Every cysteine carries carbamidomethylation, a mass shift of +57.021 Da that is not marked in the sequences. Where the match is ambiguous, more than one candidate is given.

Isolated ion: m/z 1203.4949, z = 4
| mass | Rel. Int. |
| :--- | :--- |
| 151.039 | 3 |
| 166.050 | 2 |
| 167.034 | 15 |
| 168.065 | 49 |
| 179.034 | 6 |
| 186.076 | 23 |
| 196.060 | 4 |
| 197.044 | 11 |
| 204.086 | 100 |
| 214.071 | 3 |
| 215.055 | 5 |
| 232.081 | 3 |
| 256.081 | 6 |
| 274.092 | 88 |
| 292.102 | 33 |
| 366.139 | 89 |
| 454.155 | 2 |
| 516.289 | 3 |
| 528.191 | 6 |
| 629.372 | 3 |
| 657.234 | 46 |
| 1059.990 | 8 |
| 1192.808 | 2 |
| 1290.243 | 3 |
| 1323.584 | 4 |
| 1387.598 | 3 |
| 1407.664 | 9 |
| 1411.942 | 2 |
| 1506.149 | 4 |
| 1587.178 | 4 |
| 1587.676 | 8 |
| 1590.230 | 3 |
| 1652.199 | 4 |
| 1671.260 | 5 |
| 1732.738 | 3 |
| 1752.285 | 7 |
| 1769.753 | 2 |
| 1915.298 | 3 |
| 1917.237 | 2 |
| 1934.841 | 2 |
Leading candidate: not identified

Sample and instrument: Sample details: material: plasma. The peptides result from digestion with trypsin. Fragmentation method: HCD.